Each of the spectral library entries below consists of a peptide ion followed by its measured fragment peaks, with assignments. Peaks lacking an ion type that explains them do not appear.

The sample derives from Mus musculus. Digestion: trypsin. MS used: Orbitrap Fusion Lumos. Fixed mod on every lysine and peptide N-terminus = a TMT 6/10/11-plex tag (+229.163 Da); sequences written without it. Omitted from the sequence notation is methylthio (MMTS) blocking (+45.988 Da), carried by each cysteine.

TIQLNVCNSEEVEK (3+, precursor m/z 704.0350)
102.055 [6%] [immonium E]
186.123 [4%] [int NV-CO]
199.071 [5%] [int SE-H2O]
202.082 [8%] [int NS]
214.118 [4%] [int NV]
217.081 [7%] [int SE]
228.134 [12%] [int LN]
230.170 [26%] [tag ion]
241.081 [3%] [int EE-H2O]
259.092 [5%] [int EE]
264.047 [5%] [int CN]
328.114 [3%] [int SEE-H2O]
331.218 [9%] [b1]
333.068 [7%] [int CNS-H2O]
346.124 [6%] [int SEE]
351.079 [6%] [int CNS]
376.275 [67%] [y1]
416.306 [3%] [a2]
444.301 [27%] [b2]
487.307 [12%] [y2-H2O]
505.318 [97%] [y2]
544.364 [6%] [a3]
572.359 [70%] [b3]
604.386 [63%] [y3]
657.449 [5%] [a4]
685.444 [43%] [b4]
715.418 [11%] [y4-H2O]
733.428 [44%] [y4]
771.492 [8%] [a5]
799.486 [100%] [b5]
844.459 [4%] [y5-H2O]
862.470 [20%] [y5]
870.559 [8%] [a6]
898.554 [45%] [b6]
949.502 [17%] [y6]
1046.523 [5%] [y7-NH3]
1047.548 [14%] [b7]
1063.544 [10%] [y7]
1161.591 [8%] [b8]
1195.522 [4%] [y8-NH3]
1212.541 [10%] [y8]
Chance of being right: 99%

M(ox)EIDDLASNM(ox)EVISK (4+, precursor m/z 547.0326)
102.055 [7%] [immonium E]
201.123 [8%] [int IS]
229.117 [5%] [int ID]
230.169 [26%] [tag ion]
231.060 [6%] [int DD]
259.074 [5%] [int M(ox)E-H2O]
262.085 [7%] [int NM(ox)]
277.085 [12%] [int M(ox)E]
349.117 [7%] [int SNM(ox)]
376.153 [5%] [int M(ox)EV]
376.275 [58%] [y1]
377.205 [10%] [b1]
391.127 [8%] [int NM(ox)E]
442.249 [7%] [b2-CH4SO]
463.307 [100%] [y2]
478.159 [8%] [int SNM(ox)E]
490.196 [4%] [int NM(ox)EV]
506.247 [34%] [b2]
576.391 [89%] [y3]
619.331 [15%] [b3]
670.361 [4%] [b4-CH4SO]
675.459 [20%] [y4]
734.357 [13%] [b4]
785.386 [37%] [b5-CH4SO]
804.500 [9%] [y5]
849.384 [74%] [b5]
898.468 [6%] [b6-CH4SO]
962.468 [14%] [b6]
1033.504 [11%] [b7]
1102.530 [4%] [b8-H2O]
Chance of being right: 99%

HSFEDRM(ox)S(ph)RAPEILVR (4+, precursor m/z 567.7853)
110.071 [13%] [immonium H]
120.081 [7%] [immonium F]
175.119 [25%] [y1]
230.170 [37%] [tag ion]
363.729 [7%] [y6²⁺]
367.229 [12%] [b1]
387.271 [10%] [y3]
454.261 [8%] [b2]
477.298 [11%] [y8²⁺]
500.355 [16%] [y4]
543.290 [53%] [prec-H3PO4⁴⁺]
543.541 [100%] [prec-H3PO4⁴⁺+i]
551.785 [24%] [prec-CH4SO⁴⁺]
552.035 [35%] [prec-CH4SO⁴⁺+i]
629.397 [6%] [y5]
726.451 [25%] [y6]
730.372 [14%] [b4]
797.488 [7%] [y7]
845.399 [10%] [b5]
Chance of being right: 99%